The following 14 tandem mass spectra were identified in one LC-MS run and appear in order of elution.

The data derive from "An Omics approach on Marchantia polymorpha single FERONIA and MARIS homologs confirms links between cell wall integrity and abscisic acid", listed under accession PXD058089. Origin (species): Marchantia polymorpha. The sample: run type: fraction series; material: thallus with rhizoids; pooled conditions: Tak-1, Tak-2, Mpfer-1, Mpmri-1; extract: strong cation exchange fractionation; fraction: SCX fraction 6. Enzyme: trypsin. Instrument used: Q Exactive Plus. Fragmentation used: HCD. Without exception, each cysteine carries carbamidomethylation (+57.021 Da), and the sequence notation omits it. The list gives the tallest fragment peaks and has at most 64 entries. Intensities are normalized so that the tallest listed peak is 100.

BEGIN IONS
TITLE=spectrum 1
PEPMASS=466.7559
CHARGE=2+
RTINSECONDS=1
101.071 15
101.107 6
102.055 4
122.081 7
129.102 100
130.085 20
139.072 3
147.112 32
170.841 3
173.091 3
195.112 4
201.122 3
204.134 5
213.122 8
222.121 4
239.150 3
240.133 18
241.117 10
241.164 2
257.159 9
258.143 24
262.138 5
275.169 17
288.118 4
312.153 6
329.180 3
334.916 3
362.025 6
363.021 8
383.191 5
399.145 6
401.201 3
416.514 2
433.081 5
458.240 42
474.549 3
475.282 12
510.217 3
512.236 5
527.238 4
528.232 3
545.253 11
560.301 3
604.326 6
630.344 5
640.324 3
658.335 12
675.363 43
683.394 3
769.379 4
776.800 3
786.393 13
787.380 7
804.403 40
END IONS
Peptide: KEAESIQK
Probability correct: 0.99
Next best: nothing close
Chemical formula: C39H69N11O15 | Cleavages seen: 7 of 7 | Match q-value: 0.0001 | Protein match: Maintenance of Photosystem II under High light 2 C-terminal domain-containing protein (AXG93_2528s2120, A0A176WPT9)
Peaks accounted for: 101.071: imm. Q, 101.107: a1+, 102.055: imm. E, 129.102: y1-H2O+, 130.085: y1-NH3+, 147.112: y1+, 201.122: int(SI), 240.133: b2-H2O+, 241.117: b2-NH3+, 257.159: y2-H2O+, 258.143: b2+, 275.169: y2+, 288.118: int(AES), 312.153: b3-NH3+, 329.180: b3+, 401.201: int(AESI), 458.240: precursor-NH3++, 475.282: y4+, 527.238: b5-H2O+, 528.232: b5-NH3+, 545.253: b5+, 604.326: y5+, 630.344: a6+, 640.324: b6-H2O+, 658.335: b6+, 675.363: y6+, 786.393: b7+, 787.380: y7-NH3+, 804.403: y7+

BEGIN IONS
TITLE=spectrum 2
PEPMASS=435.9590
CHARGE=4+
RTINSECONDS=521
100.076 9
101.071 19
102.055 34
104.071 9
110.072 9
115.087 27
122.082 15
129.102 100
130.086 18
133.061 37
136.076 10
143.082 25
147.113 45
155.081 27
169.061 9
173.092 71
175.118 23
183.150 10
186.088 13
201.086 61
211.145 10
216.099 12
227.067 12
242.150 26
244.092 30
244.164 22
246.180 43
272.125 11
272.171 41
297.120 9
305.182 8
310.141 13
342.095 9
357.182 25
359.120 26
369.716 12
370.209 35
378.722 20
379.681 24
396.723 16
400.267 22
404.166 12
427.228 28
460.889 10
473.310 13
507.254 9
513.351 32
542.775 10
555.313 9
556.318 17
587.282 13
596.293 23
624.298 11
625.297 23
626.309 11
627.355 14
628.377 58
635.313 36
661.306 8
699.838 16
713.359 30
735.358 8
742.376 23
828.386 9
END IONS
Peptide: AEAAEGGAAGKDPSSHASK
Probability correct: 0.99
Next best: nothing close
Chemical formula: C70H113N23O29 | Cleavages seen: 10 of 18 | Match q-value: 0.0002
Peaks accounted for: 102.055: imm. E, 110.072: imm. H, 129.102: y1-H2O+, 130.086: y1-NH3+, 147.113: y1+, 173.092: a2+, 186.088: int(GGA), 201.086: b2+, 272.125: b3+, 305.182: y3+, 357.182: y7++, 507.254: y10++, 542.775: y11++, 626.309: y14-H2O++, 635.313: y14++, 699.838: y15++, 713.359: y7+, 735.358: y16++, 828.386: y8+
Looks chimeric with: DQDLKPR [z=2] - 175.118: y1+, 244.092: b2+, 272.171: y2+, 359.120: b3+, 400.267: y3+, 513.351: y4+, 628.377: y5+

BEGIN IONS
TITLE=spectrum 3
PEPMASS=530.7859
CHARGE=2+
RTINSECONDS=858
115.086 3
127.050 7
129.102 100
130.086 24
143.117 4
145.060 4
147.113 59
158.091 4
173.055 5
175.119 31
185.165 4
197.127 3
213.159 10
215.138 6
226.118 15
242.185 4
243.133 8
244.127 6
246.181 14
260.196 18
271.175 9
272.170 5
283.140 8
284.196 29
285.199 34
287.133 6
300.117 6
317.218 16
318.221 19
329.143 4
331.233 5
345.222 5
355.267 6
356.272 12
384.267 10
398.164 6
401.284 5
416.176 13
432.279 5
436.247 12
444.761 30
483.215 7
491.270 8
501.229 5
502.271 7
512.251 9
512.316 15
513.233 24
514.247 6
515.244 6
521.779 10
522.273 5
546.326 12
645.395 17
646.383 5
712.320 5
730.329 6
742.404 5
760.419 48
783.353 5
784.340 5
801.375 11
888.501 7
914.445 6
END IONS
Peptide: GDKDVNTAIK
Probability correct: 0.99
Next best: nothing close
Chemical formula: C44H77N13O17 | Cleavages seen: 9 of 9 | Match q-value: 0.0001
Peaks accounted for: 129.102: y1-H2O+, 130.086: y1-NH3+, 145.060: a2+, 147.113: y1+, 173.055: b2+, 242.185: y2-H2O+, 244.127: int(DK), 260.196: y2+, 283.140: b3-H2O+, 287.133: int(NTA), 329.143: int(DVN), 331.233: y3+, 398.164: b4-H2O+, 416.176: b4+, 432.279: y4+, 436.247: y8-NH3++, 444.761: y8++, 502.271: y9++, 515.244: b5+, 521.779: precursor-H2O++, 522.273: precursor-NH3++, 546.326: y5+, 645.395: y6+, 712.320: b7-H2O+, 730.329: b7+, 742.404: y7-H2O+, 760.419: y7+, 783.353: b8-H2O+, 784.340: b8-NH3+, 801.375: b8+, 888.501: y8+, 914.445: b9+

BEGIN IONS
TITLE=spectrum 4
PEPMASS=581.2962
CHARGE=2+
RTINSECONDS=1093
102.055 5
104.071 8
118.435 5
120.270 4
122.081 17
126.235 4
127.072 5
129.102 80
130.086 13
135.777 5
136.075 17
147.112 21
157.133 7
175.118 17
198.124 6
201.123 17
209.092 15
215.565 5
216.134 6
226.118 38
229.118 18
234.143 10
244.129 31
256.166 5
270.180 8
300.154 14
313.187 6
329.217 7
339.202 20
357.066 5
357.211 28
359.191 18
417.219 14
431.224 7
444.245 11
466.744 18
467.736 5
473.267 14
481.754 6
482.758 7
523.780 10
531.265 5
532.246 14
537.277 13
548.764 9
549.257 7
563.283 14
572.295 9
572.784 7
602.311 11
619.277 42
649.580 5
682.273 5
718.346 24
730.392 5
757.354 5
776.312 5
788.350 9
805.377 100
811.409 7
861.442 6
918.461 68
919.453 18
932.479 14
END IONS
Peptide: DKLSVSDNQR
Probability correct: 0.99
Next best: nothing close
Chemical formula: C46H80N16O19 | Cleavages seen: 8 of 9 | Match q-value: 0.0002
Peaks accounted for: 175.118: y1+, 201.123: int(LS), 216.134: a2+, 226.118: b2-H2O+, 244.129: b2+, 329.217: a3+, 339.202: b3-H2O+, 357.211: b3+, 417.219: y3+, 444.245: b4+, 523.780: y9++, 532.246: y4+, 572.295: precursor-H2O++, 572.784: precursor-NH3++, 619.277: y5+, 718.346: y6+, 788.350: y7-NH3+, 805.377: y7+, 918.461: y8+

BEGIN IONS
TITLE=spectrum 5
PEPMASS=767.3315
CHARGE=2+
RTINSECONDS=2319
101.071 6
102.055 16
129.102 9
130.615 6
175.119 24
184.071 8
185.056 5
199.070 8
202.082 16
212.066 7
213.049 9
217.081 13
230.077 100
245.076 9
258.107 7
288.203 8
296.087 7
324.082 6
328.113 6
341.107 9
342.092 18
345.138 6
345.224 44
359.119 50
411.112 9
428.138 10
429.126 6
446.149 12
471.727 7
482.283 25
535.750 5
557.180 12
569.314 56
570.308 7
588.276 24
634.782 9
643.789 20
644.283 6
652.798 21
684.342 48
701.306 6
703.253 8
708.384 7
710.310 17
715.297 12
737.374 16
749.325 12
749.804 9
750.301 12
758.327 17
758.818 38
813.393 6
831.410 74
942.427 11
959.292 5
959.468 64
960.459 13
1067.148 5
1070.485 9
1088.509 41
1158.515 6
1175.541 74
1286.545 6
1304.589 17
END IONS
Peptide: NDESEQFDSHGLR
Probability correct: 0.99
Next best: nothing close
Chemical formula: C62H92N20O26 | Cleavages seen: 12 of 12 | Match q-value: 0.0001 | Protein match: Uncharacterized protein (AXG93_673s1050, A0A176WI98)
Peaks accounted for: 101.071: imm. Q, 102.055: imm. E, 175.119: y1+, 199.070: int(ES-H2O), 202.082: a2+, 212.066: b2-H2O+, 213.049: b2-NH3+, 217.081: int(ES), 230.077: b2+, 245.076: int(DE), 258.107: int(EQ), 288.203: y2+, 341.107: b3-H2O+, 342.092: b3-NH3+, 345.138: int(SEQ), 345.224: y3+, 359.119: b3+, 428.138: b4-H2O+, 429.126: b4-NH3+, 446.149: b4+, 471.727: y8-NH3++, 482.283: y4+, 535.750: y9-H2O++, 557.180: b5-H2O+, 569.314: y5+, 588.276: y10++, 643.789: y11-H2O++, 644.283: y11-NH3++, 652.798: y11++, 684.342: y6+, 701.306: y12-H2O++, 703.253: b6+, 710.310: y12++, 758.327: precursor-H2O++, 758.818: precursor-NH3++, 813.393: y7-H2O+, 831.410: y7+, 959.468: y8+, 1088.509: y9+, 1158.515: y10-NH3+, 1175.541: y10+, 1304.589: y11+

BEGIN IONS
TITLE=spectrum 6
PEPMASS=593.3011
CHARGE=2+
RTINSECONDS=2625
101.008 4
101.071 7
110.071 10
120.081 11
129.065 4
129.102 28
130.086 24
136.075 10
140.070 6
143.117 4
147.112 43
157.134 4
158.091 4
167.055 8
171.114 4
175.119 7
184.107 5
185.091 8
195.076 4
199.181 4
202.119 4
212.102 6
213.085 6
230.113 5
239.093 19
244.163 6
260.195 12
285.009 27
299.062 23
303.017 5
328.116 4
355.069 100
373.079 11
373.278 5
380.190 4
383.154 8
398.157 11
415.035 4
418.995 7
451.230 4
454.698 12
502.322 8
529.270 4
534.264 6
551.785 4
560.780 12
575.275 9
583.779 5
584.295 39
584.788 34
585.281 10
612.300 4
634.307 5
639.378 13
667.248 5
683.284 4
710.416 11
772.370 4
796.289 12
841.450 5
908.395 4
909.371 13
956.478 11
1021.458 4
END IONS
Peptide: QTDMAHELIK
Probability correct: 0.99
Next best: nothing close
Chemical formula: C50H84N14O17S | Cleavages seen: 9 of 9 | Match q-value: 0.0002
Peaks accounted for: 101.071: a1+, 110.071: imm. H, 129.102: y1-H2O+, 130.086: y1-NH3+, 147.112: y1+, 202.119: a2+, 212.102: b2-H2O+, 213.085: b2-NH3+, 230.113: b2+, 260.195: y2+, 328.116: b3-NH3+, 373.278: y3+, 380.190: int(HEL), 398.157: b7-H2O++, 451.230: int(AHEL), 454.698: b8-H2O++, 502.322: y4+, 529.270: y9++, 584.295: precursor-H2O++, 584.788: precursor-NH3++, 639.378: y5+, 667.248: b6-NH3+, 710.416: y6+, 796.289: b7-NH3+, 841.450: y7+, 908.395: b8-H2O+, 909.371: b8-NH3+, 956.478: y8+

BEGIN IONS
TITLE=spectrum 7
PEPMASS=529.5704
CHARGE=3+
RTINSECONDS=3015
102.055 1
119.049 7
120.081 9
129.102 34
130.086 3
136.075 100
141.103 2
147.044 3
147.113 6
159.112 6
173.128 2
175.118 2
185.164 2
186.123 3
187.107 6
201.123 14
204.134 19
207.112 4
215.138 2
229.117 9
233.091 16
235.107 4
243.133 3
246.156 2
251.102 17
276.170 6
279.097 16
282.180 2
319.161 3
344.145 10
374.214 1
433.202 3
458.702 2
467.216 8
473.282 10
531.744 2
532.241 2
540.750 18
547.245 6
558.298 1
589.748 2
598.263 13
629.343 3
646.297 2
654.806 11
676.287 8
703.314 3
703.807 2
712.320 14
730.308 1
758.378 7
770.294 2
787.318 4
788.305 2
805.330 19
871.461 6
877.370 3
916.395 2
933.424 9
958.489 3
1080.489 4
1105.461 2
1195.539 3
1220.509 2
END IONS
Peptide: YDLDFKEENNDGK
Probability correct: 0.99
Next best: nothing close
Chemical formula: C68H99N17O27 | Cleavages seen: 12 of 12 | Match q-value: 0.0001 | Protein match: phosphopyruvate hydratase (AXG93_2839s1230, A0A176VEL9)
Peaks accounted for: 102.055: imm. E, 120.081: imm. F, 129.102: y1-H2O+, 130.086: y1-NH3+, 136.075: imm. Y, 147.113: y1+, 186.123: y2-H2O+, 187.107: y2-NH3+, 201.123: int(DL-CO), 204.134: y2+, 229.117: int(DL), 251.102: a2+, 276.170: int(FK), 279.097: b2+, 319.161: y3+, 344.145: int(DLD), 433.202: y4+, 458.702: y8-NH3++, 467.216: y8++, 531.744: y9-H2O++, 532.241: y9-NH3++, 540.750: y9++, 547.245: y5+, 589.748: y10-NH3++, 598.263: y10++, 646.297: y11-NH3++, 654.806: y11++, 676.287: y6+, 703.314: y12-H2O++, 703.807: y12-NH3++, 712.320: y12++, 787.318: y7-H2O+, 788.305: y7-NH3+, 805.330: y7+, 916.395: y8-NH3+, 933.424: y8+, 1080.489: y9+

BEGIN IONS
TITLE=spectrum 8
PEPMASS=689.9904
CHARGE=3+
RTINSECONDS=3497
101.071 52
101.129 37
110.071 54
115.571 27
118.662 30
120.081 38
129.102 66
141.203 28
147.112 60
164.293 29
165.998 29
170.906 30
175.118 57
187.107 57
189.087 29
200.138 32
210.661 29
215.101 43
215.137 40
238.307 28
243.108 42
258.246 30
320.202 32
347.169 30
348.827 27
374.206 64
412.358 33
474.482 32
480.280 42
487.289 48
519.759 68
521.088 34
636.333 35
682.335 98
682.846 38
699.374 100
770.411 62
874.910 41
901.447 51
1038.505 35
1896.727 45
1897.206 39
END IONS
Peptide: VDSQQM[Oxidation]PDIHMAPGELQR
Probability correct: 0.90
Next best: nothing close
Chemical formula: C85H138N26O30S2 | Cleavages seen: 7 of 17 | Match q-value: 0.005 | Protein match: RAF-like serine/threonine-protein kinase PRAF (PRAF, A0A2R6XIK6)
Peaks accounted for: 101.071: imm. Q, 110.071: imm. H, 175.118: y1+, 187.107: a2+, 215.101: b2+, 519.759: y9++, 682.335: y12++, 699.374: y6+, 770.411: y7+, 874.910: y15-H2O++, 901.447: y8+, 1038.505: y9+

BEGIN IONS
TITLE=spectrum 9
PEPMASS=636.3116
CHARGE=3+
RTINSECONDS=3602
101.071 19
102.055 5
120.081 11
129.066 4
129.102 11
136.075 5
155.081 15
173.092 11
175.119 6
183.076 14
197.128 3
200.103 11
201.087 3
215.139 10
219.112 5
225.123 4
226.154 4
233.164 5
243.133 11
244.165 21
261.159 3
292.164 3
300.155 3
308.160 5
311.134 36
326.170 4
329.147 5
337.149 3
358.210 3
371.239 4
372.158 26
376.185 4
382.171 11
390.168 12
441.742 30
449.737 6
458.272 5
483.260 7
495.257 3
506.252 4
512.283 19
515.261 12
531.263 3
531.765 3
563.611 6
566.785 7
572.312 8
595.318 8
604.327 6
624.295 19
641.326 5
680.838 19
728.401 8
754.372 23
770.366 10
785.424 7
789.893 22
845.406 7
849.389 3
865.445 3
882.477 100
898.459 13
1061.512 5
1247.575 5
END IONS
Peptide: EAQAFIDAYKEEPGNPK
Probability correct: 0.99
Next best: nothing close
Chemical formula: C85H127N21O29 | Cleavages seen: 13 of 16 | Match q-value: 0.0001 | Protein match: Nucleoporin Nup54 alpha-helical domain-containing protein (AXG93_3104s1010, A0A176WRW9)
Peaks accounted for: 101.071: imm. Q, 102.055: a1+, 120.081: imm. F, 129.102: y1-H2O+, 136.075: imm. Y, 155.081: int(PG), 173.092: a2+, 183.076: b2-H2O+, 200.103: int(AQ), 201.087: b2+, 219.112: int(AF), 226.154: y2-H2O+, 233.164: int(FI-CO), 244.165: y2+, 261.159: int(FI), 292.164: int(YK), 300.155: int(IDA), 311.134: b3-H2O+, 329.147: b3+, 358.210: y3+, 376.185: int(FID), 382.171: b4-H2O+, 449.737: y8++, 495.257: y5-NH3+, 512.283: y5+, 531.263: y9++, 531.765: y9++ isotope, 566.785: y10++, 624.295: y11++, 641.326: y6+, 680.838: y12++, 754.372: y13++, 770.366: y7+, 789.893: y14++, 845.406: y15-NH3++, 898.459: y8+, 1061.512: y9+, 1247.575: y11+
Looks chimeric with: ELM[Oxidation]PGGVNSPVR [z=2] - 175.119: y1+, 243.133: b2+, 371.239: y3+, 390.168: b3+, 458.272: y4+, 572.312: y5+, 728.401: y7+, 785.424: y8+, 882.477: y9+

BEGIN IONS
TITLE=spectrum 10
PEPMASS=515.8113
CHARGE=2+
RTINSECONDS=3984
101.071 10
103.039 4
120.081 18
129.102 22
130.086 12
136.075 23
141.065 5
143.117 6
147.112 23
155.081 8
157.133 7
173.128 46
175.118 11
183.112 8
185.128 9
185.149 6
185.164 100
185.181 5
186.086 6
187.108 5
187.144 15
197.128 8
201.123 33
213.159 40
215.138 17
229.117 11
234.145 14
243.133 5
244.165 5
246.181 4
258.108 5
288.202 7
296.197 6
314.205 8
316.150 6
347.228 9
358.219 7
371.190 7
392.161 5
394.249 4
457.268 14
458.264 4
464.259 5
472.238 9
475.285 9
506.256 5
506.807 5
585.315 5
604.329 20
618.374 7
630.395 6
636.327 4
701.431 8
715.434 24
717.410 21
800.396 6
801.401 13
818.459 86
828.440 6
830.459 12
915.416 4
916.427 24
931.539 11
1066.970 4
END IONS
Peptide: VLTLEQLSK
Probability correct: 0.99
Next best: nothing close
Chemical formula: C46H83N11O15 | Cleavages seen: 8 of 8 | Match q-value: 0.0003
Peaks accounted for: 101.071: imm. Q, 129.102: y1-H2O+, 130.086: y1-NH3+, 147.112: y1+, 173.128: int(LS-CO), 183.112: int(LS-H2O), 185.164: a2+, 187.144: int(LT-CO), 197.128: int(LT-H2O), 201.123: int(LS), 213.159: b2+, 215.138: int(LT), 234.145: y2+, 243.133: int(LE), 258.108: int(EQ), 296.197: b3-H2O+, 314.205: b3+, 347.228: y3+, 371.190: int(LEQ), 457.268: y8-H2O++, 458.264: y4-NH3+, 472.238: int(TLEQ), 475.285: y4+, 506.807: precursor-H2O++, 604.329: y5+, 717.410: y6+, 818.459: y7+, 931.539: y8+

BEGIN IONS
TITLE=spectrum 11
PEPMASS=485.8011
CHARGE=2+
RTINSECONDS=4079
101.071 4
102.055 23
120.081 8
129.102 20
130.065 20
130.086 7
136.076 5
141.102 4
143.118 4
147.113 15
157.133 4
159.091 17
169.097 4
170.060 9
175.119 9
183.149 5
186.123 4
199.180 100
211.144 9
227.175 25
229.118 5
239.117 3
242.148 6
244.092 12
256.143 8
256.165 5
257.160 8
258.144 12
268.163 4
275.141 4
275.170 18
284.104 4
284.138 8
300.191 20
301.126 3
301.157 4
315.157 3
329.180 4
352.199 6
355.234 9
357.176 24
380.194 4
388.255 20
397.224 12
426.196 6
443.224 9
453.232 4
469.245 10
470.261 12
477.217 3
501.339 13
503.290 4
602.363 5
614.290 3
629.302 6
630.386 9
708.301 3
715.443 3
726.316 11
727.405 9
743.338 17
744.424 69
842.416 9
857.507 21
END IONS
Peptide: LLNELLQK
Probability correct: 0.99
Next best: nothing close
Chemical formula: C44H79N11O13 | Cleavages seen: 7 of 7 | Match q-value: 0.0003
Peaks accounted for: 101.071: imm. Q, 102.055: imm. E, 129.102: y1-H2O+, 130.086: y1-NH3+, 147.113: y1+, 199.180: a2+, 227.175: b2+, 242.148: int(LQ), 244.092: int(NE), 257.160: y2-H2O+, 258.144: y2-NH3+, 275.170: y2+, 355.234: int(LLQ), 357.176: int(LNE), 388.255: y3+, 453.232: b4-NH3+, 470.261: b4+, 501.339: y4+, 630.386: y5+, 744.424: y6+, 857.507: y7+

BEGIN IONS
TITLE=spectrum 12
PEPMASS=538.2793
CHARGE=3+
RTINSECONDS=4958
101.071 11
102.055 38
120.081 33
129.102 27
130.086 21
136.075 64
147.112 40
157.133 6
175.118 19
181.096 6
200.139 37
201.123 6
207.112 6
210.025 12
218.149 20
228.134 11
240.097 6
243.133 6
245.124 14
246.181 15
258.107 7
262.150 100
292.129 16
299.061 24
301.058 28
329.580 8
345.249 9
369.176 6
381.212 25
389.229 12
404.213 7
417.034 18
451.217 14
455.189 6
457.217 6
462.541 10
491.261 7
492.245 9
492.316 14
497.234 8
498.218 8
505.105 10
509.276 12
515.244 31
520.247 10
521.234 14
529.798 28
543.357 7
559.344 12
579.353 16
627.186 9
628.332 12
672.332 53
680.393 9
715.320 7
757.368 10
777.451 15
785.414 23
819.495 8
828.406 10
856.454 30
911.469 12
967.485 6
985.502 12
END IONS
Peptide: IGSEQIEALYQYAK
Probability correct: 0.99
Next best: nothing close
Chemical formula: C73H113N17O24 | Cleavages seen: 9 of 13 | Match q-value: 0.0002 | Protein match: Eukaryotic translation initiation factor 3 subunit E (AXG93_3960s1480, A0A176VI58)
Peaks accounted for: 101.071: imm. Q, 102.055: imm. E, 129.102: y1-H2O+, 130.086: y1-NH3+, 136.075: imm. Y, 147.112: y1+, 200.139: y2-H2O+, 201.123: y2-NH3+, 218.149: y2+, 369.176: b4-H2O+, 381.212: y3+, 455.189: int(YQY), 491.261: y4-H2O+, 492.245: y4-NH3+, 497.234: b5-H2O+, 498.218: b5-NH3+, 509.276: y4+, 515.244: b5+, 628.332: b6+, 672.332: y5+, 757.368: b7+, 785.414: y6+, 828.406: b8+, 856.454: y7+, 967.485: y8-H2O+, 985.502: y8+

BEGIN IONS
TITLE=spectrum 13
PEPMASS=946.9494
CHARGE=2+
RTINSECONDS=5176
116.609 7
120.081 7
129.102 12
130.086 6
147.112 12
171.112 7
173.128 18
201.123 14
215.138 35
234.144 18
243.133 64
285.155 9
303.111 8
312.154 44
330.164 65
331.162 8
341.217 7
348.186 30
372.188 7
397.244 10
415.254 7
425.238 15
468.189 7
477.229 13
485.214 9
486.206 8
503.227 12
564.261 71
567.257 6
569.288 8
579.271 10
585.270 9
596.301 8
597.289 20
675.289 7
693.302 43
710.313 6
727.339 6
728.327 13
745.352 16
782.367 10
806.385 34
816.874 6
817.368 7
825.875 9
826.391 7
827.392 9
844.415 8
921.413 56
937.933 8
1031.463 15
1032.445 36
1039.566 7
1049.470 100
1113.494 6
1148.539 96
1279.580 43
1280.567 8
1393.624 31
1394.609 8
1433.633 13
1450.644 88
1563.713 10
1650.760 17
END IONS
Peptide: LESLGNMVQDLESENSK
Probability correct: 0.99
Next best: nothing close
Chemical formula: C77H129N21O32S | Cleavages seen: 15 of 16 | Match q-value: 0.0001 | Protein match: C2 domain-containing protein (AXG93_879s1070, A0A176WS12)
Peaks accounted for: 129.102: y1-H2O+, 130.086: y1-NH3+, 147.112: y1+, 171.112: int(LG), 173.128: int(SL-CO), 201.123: int(SL), 215.138: a2+, 234.144: y2+, 243.133: b2+, 285.155: int(LGN), 303.111: int(GNM), 312.154: b3-H2O+, 330.164: b3+, 331.162: y3-NH3+, 348.186: y3+, 372.188: int(SLGN), 425.238: b4-H2O+, 477.229: y4+, 564.261: y5+, 596.301: b6-H2O+, 597.289: b6-NH3+, 675.289: y6-H2O+, 693.302: y6+, 727.339: b7-H2O+, 728.327: b7-NH3+, 745.352: b7+, 782.367: y14++, 806.385: y7+, 816.874: y15-H2O++, 817.368: y15-NH3++, 825.875: y15++, 827.392: b8-NH3+, 844.415: b8+, 921.413: y8+, 937.933: precursor-H2O++, 1031.463: y9-H2O+, 1032.445: y9-NH3+, 1049.470: y9+, 1148.539: y10+, 1279.580: y11+, 1393.624: y12+, 1450.644: y13+, 1563.713: y14+, 1650.760: y15+

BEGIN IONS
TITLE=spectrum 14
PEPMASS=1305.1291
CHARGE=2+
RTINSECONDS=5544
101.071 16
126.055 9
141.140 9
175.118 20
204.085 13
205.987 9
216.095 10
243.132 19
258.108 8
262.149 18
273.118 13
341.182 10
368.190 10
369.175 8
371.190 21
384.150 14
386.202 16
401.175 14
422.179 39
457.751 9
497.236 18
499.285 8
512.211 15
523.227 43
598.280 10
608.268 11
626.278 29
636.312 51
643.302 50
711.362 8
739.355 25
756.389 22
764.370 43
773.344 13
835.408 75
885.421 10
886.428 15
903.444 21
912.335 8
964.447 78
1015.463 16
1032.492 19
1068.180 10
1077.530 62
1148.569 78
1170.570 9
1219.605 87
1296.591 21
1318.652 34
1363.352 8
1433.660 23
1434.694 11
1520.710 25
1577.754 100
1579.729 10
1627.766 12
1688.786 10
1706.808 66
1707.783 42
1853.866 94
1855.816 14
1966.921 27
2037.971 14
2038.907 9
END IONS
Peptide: LEQSNALFEGSDVAALEAQLTCSR
Probability correct: 0.99
Next best: nothing close
Chemical formula: C109H177N31O41S | Cleavages seen: 20 of 23 | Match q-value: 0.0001
Peaks accounted for: 101.071: imm. Q, 175.118: y1+, 216.095: int(QS), 243.132: b2+, 258.108: int(EQ), 262.149: y2+, 273.118: int(SNA), 371.190: b3+, 386.202: int(SNAL), 401.175: int(QSNA), 422.179: y3+, 523.227: y4+, 626.278: b6-NH3+, 636.312: y5+, 643.302: b6+, 739.355: b7-NH3+, 756.389: b7+, 764.370: y6+, 835.408: y7+, 886.428: b8-NH3+, 903.444: b8+, 964.447: y8+, 1015.463: b9-NH3+, 1032.492: b9+, 1077.530: y9+, 1148.569: y10+, 1219.605: y11+, 1296.591: precursor-NH3++, 1318.652: y12+, 1520.710: y14+, 1577.754: y15+, 1627.766: b16-H2O+, 1688.786: y16-H2O+, 1706.808: y16+, 1853.866: y17+, 1966.921: y18+, 2037.971: y19+